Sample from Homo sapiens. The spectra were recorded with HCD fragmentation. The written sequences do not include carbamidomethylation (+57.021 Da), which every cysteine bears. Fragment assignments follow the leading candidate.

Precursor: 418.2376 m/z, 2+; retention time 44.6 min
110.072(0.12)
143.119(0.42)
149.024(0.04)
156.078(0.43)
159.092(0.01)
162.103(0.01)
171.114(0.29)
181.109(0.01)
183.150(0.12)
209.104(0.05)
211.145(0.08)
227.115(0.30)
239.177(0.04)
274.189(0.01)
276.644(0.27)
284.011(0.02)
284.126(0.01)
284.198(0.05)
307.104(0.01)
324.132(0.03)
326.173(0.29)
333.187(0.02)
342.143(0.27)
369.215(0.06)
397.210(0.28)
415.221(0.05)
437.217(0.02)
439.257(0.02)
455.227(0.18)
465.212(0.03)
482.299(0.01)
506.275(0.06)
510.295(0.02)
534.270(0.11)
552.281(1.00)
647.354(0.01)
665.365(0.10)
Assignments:
- y5, 552.28
- y1, 156.08
- a2, 143.12
- y2, 227.12
- b2, 171.11
- internal PLD, 326.17
- internal PLDA, 397.21
- y5++, 276.64
- y3, 342.14
- y4, 455.23
- internal IP-CO, 183.15
- immonium H, 110.07
- y5-H2O, 534.27
- y6, 665.37
- internal IP, 211.15
- b3, 284.20
- y2-H2O, 209.10
- y3-H2O, 324.13
- y6++, 333.19
- y4-H2O, 437.22
- internal IPLD, 439.26
- y6-H2O, 647.35
Match: GIIPLDAH
Est. probability: 0.99
Other contenders: nothing close
Elemental formula: C38H62N10O11 | Precursor mass error: +0.8 ppm | Cleavages seen: 6 of 7 | Protein match: Differentially expressed in FDCP 6 homolog (DEF6, Q9H4E7) | Location: 258-265